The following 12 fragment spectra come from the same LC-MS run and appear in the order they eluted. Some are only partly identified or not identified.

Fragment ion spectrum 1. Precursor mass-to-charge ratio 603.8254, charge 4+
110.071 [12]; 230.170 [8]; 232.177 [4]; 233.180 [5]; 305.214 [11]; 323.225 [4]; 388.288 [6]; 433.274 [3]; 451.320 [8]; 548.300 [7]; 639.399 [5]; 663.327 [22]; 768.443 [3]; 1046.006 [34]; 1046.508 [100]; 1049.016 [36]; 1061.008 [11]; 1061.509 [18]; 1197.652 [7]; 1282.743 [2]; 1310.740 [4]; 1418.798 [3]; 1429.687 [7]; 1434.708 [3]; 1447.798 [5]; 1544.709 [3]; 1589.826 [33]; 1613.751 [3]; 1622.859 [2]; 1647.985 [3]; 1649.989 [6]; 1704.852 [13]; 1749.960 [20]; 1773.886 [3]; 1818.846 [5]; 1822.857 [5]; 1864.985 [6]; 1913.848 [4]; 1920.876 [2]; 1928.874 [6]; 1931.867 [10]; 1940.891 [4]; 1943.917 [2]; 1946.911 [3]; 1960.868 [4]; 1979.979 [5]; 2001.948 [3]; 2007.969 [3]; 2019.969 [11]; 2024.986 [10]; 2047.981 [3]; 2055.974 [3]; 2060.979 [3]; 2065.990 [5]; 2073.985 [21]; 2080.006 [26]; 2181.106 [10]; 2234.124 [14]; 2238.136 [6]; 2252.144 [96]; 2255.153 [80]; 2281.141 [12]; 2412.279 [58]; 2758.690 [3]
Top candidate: (+304.21)-QDDLGK(+304.21)GGNEESTK(+304.21) with a sodium ion in place of a proton (+21.982 Da); the site is not settled
Confidence in the match: weak, 40%
Annotated peaks: y1 = 451.320; y3 = 639.399; y4 = 768.443; y11 = 1749.960; y12 = 1864.985; b1 = 433.274; b2 = 548.300; b3 = 663.327; b11 = 1773.886; parent = 2412.279; whole tag = 305.214

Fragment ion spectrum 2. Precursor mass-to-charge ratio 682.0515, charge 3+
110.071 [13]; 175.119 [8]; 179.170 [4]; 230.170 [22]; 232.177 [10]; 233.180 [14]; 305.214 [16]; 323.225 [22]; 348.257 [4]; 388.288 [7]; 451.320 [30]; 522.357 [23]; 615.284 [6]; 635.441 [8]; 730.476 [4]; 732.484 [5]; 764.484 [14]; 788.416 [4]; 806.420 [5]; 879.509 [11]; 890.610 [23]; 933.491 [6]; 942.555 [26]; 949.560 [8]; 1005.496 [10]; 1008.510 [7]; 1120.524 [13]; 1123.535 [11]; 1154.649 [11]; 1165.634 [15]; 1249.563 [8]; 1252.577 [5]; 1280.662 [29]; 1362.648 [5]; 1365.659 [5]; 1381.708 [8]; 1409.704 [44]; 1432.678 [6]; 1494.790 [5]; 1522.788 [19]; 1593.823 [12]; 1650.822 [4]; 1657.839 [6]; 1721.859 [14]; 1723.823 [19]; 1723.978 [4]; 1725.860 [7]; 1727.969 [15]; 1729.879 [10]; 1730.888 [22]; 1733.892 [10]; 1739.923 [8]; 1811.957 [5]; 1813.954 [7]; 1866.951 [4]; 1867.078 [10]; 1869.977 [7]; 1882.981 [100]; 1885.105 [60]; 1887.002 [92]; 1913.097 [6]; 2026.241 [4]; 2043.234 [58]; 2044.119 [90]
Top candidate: (+304.21)-K(+304.21)D(-18.01)DTDDEIAK(+304.21)
Confidence in the match: very weak, 35%
Alternative assignments: (+304.21)-K(+304.21)DD(-18.01)TDDEIAK(+304.21) (very weak, 35%); (+304.21)-K(+304.21)DDT(-18.01)DDEIAK(+304.21) (very weak, 10%)
Source protein: Calnexin (Canx, P35565) | Protein positions: 91-100
Annotated peaks for the leading candidate: y1 = 451.320; y2 = 522.357; y3 = 635.441; y4 = 764.484; y5 = 879.509; b3 = 949.560; b5 = 1165.634; b6 = 1280.662; b7 = 1409.704; b8 = 1522.788; b9 = 1593.823; b9-H2O++ = 788.416; a7 = 1381.708; a8 = 1494.790; whole tag = 305.214

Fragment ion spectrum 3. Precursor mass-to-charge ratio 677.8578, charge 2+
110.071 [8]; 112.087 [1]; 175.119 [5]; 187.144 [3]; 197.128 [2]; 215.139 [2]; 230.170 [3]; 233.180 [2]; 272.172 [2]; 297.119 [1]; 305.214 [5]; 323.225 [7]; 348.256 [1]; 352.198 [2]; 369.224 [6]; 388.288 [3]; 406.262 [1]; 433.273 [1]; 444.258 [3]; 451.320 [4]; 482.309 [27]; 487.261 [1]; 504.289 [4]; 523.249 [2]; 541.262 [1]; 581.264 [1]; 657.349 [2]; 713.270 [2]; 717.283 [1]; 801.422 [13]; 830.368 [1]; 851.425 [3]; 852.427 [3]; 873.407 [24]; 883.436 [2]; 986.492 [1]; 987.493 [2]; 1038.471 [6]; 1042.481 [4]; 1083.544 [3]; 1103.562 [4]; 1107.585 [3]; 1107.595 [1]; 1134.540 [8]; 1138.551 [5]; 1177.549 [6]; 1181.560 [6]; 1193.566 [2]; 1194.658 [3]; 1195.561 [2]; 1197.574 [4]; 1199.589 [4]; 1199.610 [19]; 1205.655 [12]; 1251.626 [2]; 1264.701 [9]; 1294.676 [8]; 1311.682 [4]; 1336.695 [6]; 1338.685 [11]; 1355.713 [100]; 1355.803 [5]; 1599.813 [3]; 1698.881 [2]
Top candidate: (+304.21)-TAVC(+57.02)DIPPR plus a sodium ion in place of a proton (+21.982 Da), site not determined
Confidence in the match: strong, 90%
Annotated peaks: y1 = 175.119; y2 = 272.172; y3 = 369.224; y4 = 482.309; b1 = 406.262; b5 = 873.407; b6 = 986.492; b7 = 1083.544; y3-NH3 = 352.198; Imm-R-NH3 = 112.087; whole tag = 305.214

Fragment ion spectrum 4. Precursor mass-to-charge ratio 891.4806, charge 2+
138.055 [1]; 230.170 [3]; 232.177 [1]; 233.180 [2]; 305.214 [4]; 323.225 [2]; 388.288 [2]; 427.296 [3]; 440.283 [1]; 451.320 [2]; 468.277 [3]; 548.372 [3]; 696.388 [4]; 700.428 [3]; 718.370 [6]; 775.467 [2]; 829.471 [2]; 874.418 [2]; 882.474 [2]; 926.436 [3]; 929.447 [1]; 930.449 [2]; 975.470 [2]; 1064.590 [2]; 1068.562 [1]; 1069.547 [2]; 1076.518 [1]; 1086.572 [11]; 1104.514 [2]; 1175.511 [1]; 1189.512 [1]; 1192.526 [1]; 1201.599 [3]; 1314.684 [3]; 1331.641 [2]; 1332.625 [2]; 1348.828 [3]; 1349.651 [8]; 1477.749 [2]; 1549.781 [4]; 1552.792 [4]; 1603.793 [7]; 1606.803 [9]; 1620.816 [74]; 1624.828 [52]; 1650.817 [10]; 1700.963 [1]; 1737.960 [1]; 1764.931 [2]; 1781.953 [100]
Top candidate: (+304.21)-YIDQEELNK(+304.21) with a sodium ion in place of a proton (+21.982 Da); the site is not settled
Confidence in the match: weak, 40%
Annotated peaks: y1 = 451.320; y6 = 1086.572; y7 = 1201.599; y8 = 1314.684; b1 = 468.277; b3 = 696.388; b5 = 975.470; b6 = 1104.514; b8 = 1331.641; y6-H2O = 1068.562; y6-NH3 = 1069.547; a1 = 440.283; a6 = 1076.518; parent-H2O++ = 882.474; parent = 1781.953; whole tag = 305.214

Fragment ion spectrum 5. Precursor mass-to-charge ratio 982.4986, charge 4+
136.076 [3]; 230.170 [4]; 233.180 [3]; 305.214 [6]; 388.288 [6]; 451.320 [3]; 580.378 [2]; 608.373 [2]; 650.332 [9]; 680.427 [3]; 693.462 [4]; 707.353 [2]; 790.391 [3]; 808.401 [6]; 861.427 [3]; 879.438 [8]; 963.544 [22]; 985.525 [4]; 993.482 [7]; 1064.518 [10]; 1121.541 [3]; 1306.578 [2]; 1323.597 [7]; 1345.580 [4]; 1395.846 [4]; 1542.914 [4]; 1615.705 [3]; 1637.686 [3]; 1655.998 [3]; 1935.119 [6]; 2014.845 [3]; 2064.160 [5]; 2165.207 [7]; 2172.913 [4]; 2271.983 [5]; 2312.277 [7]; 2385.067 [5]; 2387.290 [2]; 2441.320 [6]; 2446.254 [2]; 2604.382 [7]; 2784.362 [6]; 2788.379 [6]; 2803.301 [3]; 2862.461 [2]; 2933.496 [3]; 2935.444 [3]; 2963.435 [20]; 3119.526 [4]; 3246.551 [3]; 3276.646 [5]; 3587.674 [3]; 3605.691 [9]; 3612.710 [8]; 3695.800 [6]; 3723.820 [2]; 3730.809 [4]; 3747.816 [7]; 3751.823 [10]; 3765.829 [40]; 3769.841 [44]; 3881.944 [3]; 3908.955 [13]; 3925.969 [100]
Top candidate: no peptide assigned

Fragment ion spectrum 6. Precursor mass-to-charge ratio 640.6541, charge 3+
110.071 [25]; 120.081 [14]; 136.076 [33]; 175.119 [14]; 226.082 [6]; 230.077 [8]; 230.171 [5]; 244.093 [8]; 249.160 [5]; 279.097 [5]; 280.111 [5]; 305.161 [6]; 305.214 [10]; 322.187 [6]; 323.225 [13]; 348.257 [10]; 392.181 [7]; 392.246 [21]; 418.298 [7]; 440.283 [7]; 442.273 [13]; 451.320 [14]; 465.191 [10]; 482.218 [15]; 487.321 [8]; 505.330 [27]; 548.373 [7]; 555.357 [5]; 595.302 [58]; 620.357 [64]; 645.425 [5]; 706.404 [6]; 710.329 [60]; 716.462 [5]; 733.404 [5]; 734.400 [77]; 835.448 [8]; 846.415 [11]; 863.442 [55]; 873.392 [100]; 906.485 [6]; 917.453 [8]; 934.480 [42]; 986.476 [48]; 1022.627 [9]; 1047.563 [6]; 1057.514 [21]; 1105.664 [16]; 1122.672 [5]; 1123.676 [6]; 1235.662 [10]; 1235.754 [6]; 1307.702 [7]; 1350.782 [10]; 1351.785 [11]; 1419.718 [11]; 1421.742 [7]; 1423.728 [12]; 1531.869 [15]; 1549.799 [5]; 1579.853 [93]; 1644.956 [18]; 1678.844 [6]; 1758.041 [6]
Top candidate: (+304.21)-SIDNEALYDIC(+57.02)FR
Confidence in the match: very strong, 99%
Elemental formula: C78[13C]7H131N19[15N]2O27S | Bond coverage: 12 of 12 | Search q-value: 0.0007
Annotated peaks: y1 = 175.119; y2 = 322.187; y3 = 482.218; y4 = 595.302; y5 = 710.329; y6 = 873.392; y7 = 986.476; y8 = 1057.514; b1 = 392.246; b2 = 505.330; b3 = 620.357; b4 = 734.400; b5 = 863.442; b6 = 934.480; b7 = 1047.563; y2-NH3 = 305.161; y3-NH3 = 465.191; b2-H2O = 487.321; b5-NH3 = 846.415; b6-NH3 = 917.453; a4 = 706.404; a5 = 835.448; a6 = 906.485; internal NE-H2O = 226.082; internal DN = 230.077; internal NE = 244.093; internal YD = 279.097; internal LYD = 392.181; Imm-F = 120.081; Imm-Y = 136.076; whole tag = 305.214

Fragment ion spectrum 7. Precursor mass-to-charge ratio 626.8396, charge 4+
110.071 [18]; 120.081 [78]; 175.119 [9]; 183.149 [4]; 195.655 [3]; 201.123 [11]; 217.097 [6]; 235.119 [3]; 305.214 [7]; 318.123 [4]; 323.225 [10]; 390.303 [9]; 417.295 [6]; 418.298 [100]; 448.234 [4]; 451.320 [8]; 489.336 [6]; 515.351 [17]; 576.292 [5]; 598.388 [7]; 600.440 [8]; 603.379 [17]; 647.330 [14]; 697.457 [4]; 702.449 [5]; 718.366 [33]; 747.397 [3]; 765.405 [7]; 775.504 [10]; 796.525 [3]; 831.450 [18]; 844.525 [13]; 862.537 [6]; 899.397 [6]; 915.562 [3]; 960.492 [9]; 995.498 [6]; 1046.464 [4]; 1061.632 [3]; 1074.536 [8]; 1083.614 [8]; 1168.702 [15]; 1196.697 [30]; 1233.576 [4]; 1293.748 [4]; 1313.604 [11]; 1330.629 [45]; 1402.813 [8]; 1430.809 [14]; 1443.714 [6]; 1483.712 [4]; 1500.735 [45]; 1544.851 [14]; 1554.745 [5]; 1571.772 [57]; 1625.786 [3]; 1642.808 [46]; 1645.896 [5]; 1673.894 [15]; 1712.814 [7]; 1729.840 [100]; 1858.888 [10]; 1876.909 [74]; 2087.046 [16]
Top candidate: unknown

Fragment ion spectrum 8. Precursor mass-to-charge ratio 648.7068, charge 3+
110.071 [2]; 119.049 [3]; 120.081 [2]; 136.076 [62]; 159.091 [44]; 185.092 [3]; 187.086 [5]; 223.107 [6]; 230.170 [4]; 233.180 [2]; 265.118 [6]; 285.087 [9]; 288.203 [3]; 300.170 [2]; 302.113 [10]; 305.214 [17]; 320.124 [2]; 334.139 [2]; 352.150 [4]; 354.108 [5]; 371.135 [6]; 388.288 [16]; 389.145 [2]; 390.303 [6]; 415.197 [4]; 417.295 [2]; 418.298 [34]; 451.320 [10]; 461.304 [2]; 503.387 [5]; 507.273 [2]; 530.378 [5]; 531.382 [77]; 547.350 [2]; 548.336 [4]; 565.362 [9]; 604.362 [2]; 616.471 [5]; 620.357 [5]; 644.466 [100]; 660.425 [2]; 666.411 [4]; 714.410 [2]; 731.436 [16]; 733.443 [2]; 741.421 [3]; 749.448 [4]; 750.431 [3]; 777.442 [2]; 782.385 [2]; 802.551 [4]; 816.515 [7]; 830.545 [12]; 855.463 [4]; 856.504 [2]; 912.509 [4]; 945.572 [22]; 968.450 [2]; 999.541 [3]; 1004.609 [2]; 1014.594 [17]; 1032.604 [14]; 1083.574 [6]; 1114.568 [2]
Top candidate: (+304.21)-LIIWDSYT(-18.01)TNK(+304.21)
Confidence in the match: strong, 85%
Elemental formula: C79[13C]14H144N16[15N]4O24 | Bond coverage: 10 of 10 | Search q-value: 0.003
Annotated peaks: y1 = 451.320; y2 = 565.362; y3 = 666.411; y4 = 749.448; y5 = 912.509; y6 = 999.541; y7 = 1114.568; b1 = 418.298; b2 = 531.382; b3 = 644.466; b4 = 830.545; b5 = 945.572; b6 = 1032.604; y2-H2O = 547.350; y2-NH3 = 548.336; y4-H2O = 731.436; b6-H2O = 1014.594; a1 = 390.303; a2 = 503.387; a3 = 616.471; a4 = 802.551; a6 = 1004.609; internal T(-18.01)T = 185.092; internal IW = 300.170; internal WD = 302.113; internal SYT(-18.01) = 334.139; internal WDS-H2O = 371.135; internal WDS = 389.145; internal IWD = 415.197; Imm-Y = 136.076; Imm-W = 159.091; whole tag = 305.214

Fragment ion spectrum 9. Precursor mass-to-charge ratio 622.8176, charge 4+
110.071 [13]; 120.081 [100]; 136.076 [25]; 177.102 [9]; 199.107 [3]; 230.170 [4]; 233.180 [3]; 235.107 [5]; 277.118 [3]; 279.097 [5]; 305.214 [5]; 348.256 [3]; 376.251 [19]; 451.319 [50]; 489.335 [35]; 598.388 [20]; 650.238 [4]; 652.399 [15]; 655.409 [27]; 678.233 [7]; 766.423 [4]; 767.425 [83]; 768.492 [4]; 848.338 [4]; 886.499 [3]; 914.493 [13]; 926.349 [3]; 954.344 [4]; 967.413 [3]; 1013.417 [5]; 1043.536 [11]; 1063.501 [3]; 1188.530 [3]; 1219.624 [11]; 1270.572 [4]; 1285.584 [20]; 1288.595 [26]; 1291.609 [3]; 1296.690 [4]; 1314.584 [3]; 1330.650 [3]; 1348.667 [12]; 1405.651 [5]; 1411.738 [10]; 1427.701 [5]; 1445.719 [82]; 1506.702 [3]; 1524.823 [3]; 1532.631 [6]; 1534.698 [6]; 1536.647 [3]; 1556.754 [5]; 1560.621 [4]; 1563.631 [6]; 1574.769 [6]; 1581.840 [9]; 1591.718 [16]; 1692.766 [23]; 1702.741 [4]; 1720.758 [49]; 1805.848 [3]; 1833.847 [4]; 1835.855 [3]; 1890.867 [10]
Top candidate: (+304.21)-ALYDFEPENEGELGFK(+304.21) plus a sodium ion in place of a proton (+21.982 Da), site not determined
Confidence in the match: strong, 90%
Source protein: Endophilin-A1 (Sh3gl2, O35179) | Protein positions: 297-312
Annotated peaks: y1 = 451.319; y2 = 598.388; y3 = 655.409; y4 = 768.492; y9 = 1348.667; y10 = 1445.719; y11 = 1574.769; b1 = 376.251; b2 = 489.335; b3 = 652.399; b4 = 767.425; b5 = 914.493; b6 = 1043.536; b8 = 1291.609; b9 = 1405.651; b10 = 1534.698; b11 = 1591.718; b12 = 1720.758; b13 = 1833.847; b14 = 1890.867; y9-H2O = 1330.650; y10-H2O = 1427.701; y11-H2O = 1556.754; b12-H2O = 1702.741; a1 = 348.256; a5 = 886.499; a10 = 1506.702; a12 = 1692.766; a13 = 1805.848; internal FE = 277.118; internal YD = 279.097; internal PE(+21.98)NEGE = 678.233; Imm-F = 120.081; Imm-Y = 136.076; whole tag = 305.214

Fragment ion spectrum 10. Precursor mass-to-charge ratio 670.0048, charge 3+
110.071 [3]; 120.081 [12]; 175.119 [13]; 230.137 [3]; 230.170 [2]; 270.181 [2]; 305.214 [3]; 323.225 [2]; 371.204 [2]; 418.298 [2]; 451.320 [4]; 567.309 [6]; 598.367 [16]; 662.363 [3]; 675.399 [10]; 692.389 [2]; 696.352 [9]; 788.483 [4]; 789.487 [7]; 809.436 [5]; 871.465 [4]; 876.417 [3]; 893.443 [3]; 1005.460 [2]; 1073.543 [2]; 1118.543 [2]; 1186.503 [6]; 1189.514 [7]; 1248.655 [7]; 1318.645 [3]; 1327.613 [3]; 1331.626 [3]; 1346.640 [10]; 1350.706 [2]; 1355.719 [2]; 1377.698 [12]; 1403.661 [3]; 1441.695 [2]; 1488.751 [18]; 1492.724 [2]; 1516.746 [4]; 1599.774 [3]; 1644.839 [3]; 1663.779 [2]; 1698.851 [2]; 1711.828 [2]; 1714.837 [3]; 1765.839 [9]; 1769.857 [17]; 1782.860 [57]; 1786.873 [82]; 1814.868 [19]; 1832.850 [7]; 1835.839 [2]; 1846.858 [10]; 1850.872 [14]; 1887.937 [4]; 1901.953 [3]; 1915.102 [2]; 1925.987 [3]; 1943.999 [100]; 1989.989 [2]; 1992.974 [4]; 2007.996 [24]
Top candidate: (+304.21)-FDEILEASDGIM(+15.99)VAR with a sodium ion in place of a proton (+21.982 Da) (unlocalised)
Confidence in the match: weak, 40%
Annotated peaks: y1 = 175.119; y6 = 662.363; y13 = 1441.695; b2 = 567.309; b3 = 696.352; b4 = 809.436; b9 = 1346.640; b10 = 1403.661; b11 = 1516.746; b12 = 1663.779; y6-CH4SO = 598.367; y9-CH4SO = 893.443; y12-CH4SO = 1248.655; y13-CH4SO = 1377.698; y14-CH4SO = 1492.724; b12-CH4SO = 1599.774; b13-CH4SO = 1698.851; a9 = 1318.645; a11 = 1488.751; parent = 2007.996; Imm-F = 120.081; whole tag = 305.214

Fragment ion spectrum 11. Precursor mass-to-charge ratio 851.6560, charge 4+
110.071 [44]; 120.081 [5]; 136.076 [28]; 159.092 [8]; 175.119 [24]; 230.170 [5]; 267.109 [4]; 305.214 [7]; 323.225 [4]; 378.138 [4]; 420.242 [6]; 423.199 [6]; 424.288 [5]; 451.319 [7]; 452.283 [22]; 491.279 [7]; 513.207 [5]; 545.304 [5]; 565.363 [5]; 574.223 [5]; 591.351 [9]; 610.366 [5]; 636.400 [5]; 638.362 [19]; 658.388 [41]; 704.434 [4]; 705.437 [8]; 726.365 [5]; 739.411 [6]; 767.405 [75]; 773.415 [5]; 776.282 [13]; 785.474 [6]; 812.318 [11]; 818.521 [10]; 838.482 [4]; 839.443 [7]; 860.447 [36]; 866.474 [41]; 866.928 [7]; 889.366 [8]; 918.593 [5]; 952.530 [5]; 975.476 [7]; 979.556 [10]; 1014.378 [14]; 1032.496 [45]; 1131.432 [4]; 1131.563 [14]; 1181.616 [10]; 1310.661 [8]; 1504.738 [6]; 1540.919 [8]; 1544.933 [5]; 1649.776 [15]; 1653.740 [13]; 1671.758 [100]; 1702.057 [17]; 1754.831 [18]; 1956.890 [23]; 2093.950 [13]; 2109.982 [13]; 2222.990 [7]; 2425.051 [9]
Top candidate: (+304.21)-FWEVISDEHGIDPSGNYVGDSDLQLER and a sodium ion in place of a proton (+21.982 Da), position not fixed by the fragments
Confidence in the match: strong, 90%
Source protein: Tubulin beta-3 chain (Tubb3, Q4QRB4) | Protein positions: 20-46
Annotated peaks: y1 = 175.119; y4 = 545.304; y5 = 658.388; y6 = 773.415; y7 = 860.447; y8 = 975.476; y9 = 1032.496; y10 = 1131.563; y15 = 1649.776; y18 = 1956.890; y19 = 2093.950; y20 = 2222.990; y22 = 2425.051; b1 = 452.283; b2 = 638.362; b3 = 767.405; b4 = 866.474; b5 = 979.556; b7 = 1181.616; b8 = 1310.661; b10 = 1504.738; b12 = 1754.831; b16 = 2109.982; a1 = 424.288; a2 = 610.366; a3 = 739.411; a4 = 838.482; internal EH = 267.109; Imm-H = 110.071; Imm-F = 120.081; Imm-Y = 136.076; Imm-W = 159.092; whole tag = 305.214

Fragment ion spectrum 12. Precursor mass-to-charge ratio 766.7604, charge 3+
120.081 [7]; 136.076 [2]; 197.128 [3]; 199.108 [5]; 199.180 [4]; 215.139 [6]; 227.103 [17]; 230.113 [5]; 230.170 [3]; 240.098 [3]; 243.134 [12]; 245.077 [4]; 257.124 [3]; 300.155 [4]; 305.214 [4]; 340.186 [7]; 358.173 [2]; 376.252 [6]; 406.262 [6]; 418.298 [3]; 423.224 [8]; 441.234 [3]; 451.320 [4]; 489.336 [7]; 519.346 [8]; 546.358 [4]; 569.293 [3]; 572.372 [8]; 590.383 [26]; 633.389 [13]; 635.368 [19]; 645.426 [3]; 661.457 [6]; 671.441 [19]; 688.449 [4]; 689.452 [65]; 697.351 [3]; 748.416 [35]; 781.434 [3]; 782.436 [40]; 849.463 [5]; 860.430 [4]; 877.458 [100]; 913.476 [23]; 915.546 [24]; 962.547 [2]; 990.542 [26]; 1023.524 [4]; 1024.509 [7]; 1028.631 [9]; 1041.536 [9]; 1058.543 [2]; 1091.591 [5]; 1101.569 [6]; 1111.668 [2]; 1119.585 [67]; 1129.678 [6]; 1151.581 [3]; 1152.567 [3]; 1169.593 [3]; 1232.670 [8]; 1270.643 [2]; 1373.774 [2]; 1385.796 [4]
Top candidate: (+304.21)-ALTVPELTQQMFDS(-18.01)K(+304.21)
Confidence in the match: weak, 50%
Alternative assignments: (+304.21)-ALTVPELTQQMFD(-18.01)SK(+304.21) (weak, 40%)
Annotated peaks for the leading candidate: y1 = 451.320; y3 = 635.368; y4 = 782.436; y5 = 913.476; y6 = 1041.536; y7 = 1169.593; y8 = 1270.643; b1 = 376.252; b2 = 489.336; b3 = 590.383; b4 = 689.452; b6 = 915.546; b7 = 1028.631; b8 = 1129.678; b10 = 1385.796; y6-H2O = 1023.524; y6-NH3 = 1024.509; y7-H2O = 1151.581; y7-NH3 = 1152.567; b3-H2O = 572.372; b4-H2O = 671.441; b8-H2O = 1111.668; a4 = 661.457; internal VP = 197.128; internal PE-CO = 199.108; internal LT = 215.139; internal PE = 227.103; internal TQ = 230.113; internal EL = 243.134; internal QQ = 257.124; internal PEL = 340.186; internal TQQ = 358.173; internal PELT = 441.234; internal PELTQ = 569.293; internal PELTQQ = 697.351; Imm-F = 120.081; whole tag = 305.214

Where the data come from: Species of origin: Rattus norvegicus. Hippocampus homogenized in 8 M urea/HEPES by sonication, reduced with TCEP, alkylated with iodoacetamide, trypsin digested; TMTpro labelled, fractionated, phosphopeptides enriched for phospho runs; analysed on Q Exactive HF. Proteins were subjected to digestion with trypsin. The instrument used was Q Exactive HF.